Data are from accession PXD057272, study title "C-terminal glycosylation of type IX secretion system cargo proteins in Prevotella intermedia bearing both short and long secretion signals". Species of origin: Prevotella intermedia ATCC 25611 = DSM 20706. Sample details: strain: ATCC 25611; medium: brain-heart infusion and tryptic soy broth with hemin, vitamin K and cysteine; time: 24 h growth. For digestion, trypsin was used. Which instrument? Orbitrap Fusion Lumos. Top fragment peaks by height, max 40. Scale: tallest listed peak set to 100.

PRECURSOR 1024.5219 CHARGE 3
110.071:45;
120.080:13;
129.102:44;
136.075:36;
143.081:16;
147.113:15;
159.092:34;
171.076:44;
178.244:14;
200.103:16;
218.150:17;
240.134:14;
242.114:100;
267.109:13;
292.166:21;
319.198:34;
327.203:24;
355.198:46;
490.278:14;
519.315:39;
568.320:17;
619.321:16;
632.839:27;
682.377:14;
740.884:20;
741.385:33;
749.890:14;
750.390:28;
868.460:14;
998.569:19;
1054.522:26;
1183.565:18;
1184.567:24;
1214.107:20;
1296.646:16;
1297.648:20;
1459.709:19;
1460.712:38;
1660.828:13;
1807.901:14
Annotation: 110.071 = imm(H) | 129.102 = y1-H2O | 519.315 = y5 | 136.075 = imm(Y) | 159.092 = imm(W) | 319.198 = y3 | 741.385 = b14-H2O++ | 750.390 = b14++ | 1054.522 = y9 | 1184.567 = y10 isotope | 1297.648 = y11 isotope | 1459.709 = y12 | 1183.565 = y10 | 218.150 = y2 | 143.081 = internal AA | 200.103 = b3 | 1296.646 = y11 | 619.321 = internal PAALHE | 147.113 = y1 | 240.134 = internal PAA | 682.377 = y6 | 490.278 = internal PAALH | 868.460 = y7 | 120.080 = imm(F) | 267.109 = internal HE
Putative peptide: GAAIYK[Carbamyl]PAALHEFSLYLEGEWYSLTAK (0.35)